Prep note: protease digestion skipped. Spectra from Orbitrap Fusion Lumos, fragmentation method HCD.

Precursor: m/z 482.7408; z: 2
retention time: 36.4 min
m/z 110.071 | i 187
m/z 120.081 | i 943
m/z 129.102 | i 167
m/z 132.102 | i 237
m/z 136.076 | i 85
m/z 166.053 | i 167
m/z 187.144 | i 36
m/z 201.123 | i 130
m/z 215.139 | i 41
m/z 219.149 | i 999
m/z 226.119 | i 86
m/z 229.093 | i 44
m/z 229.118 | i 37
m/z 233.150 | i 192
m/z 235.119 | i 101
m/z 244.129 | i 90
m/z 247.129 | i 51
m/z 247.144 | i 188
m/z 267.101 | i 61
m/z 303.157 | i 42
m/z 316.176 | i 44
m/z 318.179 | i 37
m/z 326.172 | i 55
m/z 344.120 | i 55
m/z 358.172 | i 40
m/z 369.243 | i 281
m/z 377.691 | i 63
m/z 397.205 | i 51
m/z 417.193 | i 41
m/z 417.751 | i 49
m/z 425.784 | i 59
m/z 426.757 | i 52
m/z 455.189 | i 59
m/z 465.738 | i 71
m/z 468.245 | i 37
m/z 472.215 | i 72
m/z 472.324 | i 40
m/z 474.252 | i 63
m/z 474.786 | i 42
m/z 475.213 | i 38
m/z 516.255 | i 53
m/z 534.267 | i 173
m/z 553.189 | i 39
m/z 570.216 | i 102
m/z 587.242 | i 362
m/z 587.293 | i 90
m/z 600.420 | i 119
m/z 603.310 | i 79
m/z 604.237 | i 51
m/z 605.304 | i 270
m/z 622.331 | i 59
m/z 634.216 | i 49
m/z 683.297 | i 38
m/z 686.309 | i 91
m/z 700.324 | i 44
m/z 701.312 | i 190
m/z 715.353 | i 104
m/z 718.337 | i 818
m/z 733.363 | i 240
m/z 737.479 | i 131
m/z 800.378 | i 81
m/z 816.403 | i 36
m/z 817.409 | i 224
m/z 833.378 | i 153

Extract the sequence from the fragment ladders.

Converting the precursor at m/z 482.7408 (2+) to neutral mass gives 963.467 Da.

Start at 19.018 (water plus a proton) and follow the y series from the C-terminus:
y1 132.102: +113.084 = L/I
y2 247.129: +115.027 = D
y4 475.213: +228.084 = maybe M + P, or N + N; order not shown
y5 603.310: +128.097 = K
y6 718.337: +115.027 = D
y7 817.409: +99.072 = V
Gap from the last y ion to MH+: 147.07 = F

b series, N-terminal end first, starting from the mass of a proton (1.007):
b2 247.144: +246.137 = maybe F + V; order not shown
b(n) 833.378: +586.234 = a stretch that the mass alone does not identify
Gap from the last b ion to MH+ - H2O: 113.09 = L/I

From these steps alone: FVDK{228.084}DL. I and L are not distinguished.

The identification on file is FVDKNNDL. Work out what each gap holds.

228.084 = NN (calculated 228.086)
Its calculated mass is 963.466 Da, and the precursor gives 963.467.

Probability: 99%
Matched peaks:
imm F	120.081
y1	132.102
a2	219.149
int(NN)	229.093
y2-H2O	229.118
int(DK)	244.129
y2	247.129
b2	247.144
int(NND)	344.120
int(DKN)	358.172
b7++	417.193
int(DKNN)	472.215
y4	475.213
y5	603.310
y6-H2O	700.324
y6	718.337
y7-NH3	800.378
y7	817.409
b7	833.378